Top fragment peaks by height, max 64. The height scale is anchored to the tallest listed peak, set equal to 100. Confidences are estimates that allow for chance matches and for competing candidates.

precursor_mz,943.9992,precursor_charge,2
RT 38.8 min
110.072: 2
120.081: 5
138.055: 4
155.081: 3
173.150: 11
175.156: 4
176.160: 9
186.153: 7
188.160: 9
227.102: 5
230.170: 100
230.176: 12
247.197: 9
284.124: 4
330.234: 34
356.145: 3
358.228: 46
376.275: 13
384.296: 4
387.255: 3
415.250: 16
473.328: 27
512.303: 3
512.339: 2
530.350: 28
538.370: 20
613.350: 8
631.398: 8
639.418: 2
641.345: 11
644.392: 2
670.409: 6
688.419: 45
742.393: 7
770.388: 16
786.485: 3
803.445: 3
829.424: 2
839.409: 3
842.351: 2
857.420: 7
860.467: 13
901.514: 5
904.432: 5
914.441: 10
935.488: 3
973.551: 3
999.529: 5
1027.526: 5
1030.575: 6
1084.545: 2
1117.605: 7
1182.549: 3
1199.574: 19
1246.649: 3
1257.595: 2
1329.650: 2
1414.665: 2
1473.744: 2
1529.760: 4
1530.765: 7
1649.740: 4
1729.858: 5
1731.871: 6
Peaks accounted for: internal GP (155.081); internal PE (227.102); whole tag (230.170); internal GPE (284.124); a1+ (330.234); internal PEE (356.145); b1+ (358.228); y1+ (376.275); a2+ (387.255); b2+ (415.250); y2+ (473.328); b3+ (512.303); y3-H2O+ (512.339); y3+ (530.350); a4+ (613.350); y4+ (631.398); b4+ (641.345); y5-H2O+ (670.409); y5+ (688.419); a5+ (742.393); b5+ (770.388); y6+ (803.445); a6+ (829.424); b6-H2O+ (839.409); b6+ (857.420); y7+ (860.467); b7+ (914.441); parent-NH3++ (935.488); y8+ (973.551); a8+ (999.529); b8+ (1027.526); y9+ (1030.575); b9+ (1084.545); y10+ (1117.605); b10-NH3+ (1182.549); b10+ (1199.574); y11+ (1246.649); b13+ (1414.665); y14+ (1529.760)
Peptide call: (tmt)-QGPEESGLGDGTGPK(tmt)
How sure: almost certain
Theoretical neutral mass: 1885.9787 Da
Error: +2.7 ppm
Share of listed intensity explained: 77%
Backbone bonds with an ion: 14 of 14
Source protein: Unconventional myosin-XVIIIa (MYO18A, Q92614)
Position in protein: 731-745
Species: Homo sapiens
Neutral mass: 1885.984 Da

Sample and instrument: Sample from Homo sapiens. Sample conditions: run type: fraction series; material: cells; fraction: 2. Peptides were produced with trypsin as the protease. Precursors were fragmented using HCD; instrument: Q Exactive HF.